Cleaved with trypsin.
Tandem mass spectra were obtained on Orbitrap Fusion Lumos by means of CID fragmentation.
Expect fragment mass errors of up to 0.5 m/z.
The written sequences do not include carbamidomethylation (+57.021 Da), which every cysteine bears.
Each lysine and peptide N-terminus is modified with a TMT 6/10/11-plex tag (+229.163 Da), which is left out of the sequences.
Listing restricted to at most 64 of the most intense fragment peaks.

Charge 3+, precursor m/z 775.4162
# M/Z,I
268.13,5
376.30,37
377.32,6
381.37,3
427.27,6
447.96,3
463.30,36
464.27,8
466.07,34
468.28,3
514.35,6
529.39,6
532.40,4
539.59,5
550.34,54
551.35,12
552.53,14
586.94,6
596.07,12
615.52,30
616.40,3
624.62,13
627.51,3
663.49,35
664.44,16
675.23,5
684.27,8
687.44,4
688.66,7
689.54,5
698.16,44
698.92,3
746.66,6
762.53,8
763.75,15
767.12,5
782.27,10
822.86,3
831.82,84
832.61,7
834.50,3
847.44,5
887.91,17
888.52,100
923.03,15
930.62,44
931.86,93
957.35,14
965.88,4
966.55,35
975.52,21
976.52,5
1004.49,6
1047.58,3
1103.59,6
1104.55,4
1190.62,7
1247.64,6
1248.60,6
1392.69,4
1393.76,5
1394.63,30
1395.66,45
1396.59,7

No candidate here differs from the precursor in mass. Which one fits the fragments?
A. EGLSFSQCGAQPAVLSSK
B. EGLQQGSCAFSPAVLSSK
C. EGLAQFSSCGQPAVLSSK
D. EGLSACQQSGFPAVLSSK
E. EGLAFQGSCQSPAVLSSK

D - EGLSACQQSGFPAVLSSK. Matched fragment ions of the b and y series: 12 for A, 13 for B, 10 for C, 19 for D and 11 for E.

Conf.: 0.99
Annotated peaks: 931.86 (b16++) | 831.82 (b14++) | 550.34 (y3+) | 930.62 (y7+) | 698.16 (b11++) | 376.30 (y1+) | 463.30 (y2+) | 663.49 (y4+) | 466.07 (y7++) | 1394.63 (b11+) | 615.52 (b10-H2O++) | 975.52 (b7+) | 887.91 (b15++) | 664.44 (y4+ isotope) | 552.53 (b8++) | 957.35 (b7-H2O+) | 624.62 (b10++) | 596.07 (b9++) | 551.35 (y3+ isotope) | 782.27 (b13++) | 464.27 (y2+ isotope) | 762.53 (y5+) | 1190.62 (b9+) | 1103.59 (b8+) | 377.32 (y1+ isotope) | 586.94 (b9-H2O++) | 529.39 (b3+) | 1247.64 (b10+) | 1248.60 (b10+ isotope) | 847.44 (b6+) | 976.52 (b7+ isotope) | 532.40 (y3-H2O+) | 1104.55 (b8+ isotope) | 687.44 (b5+)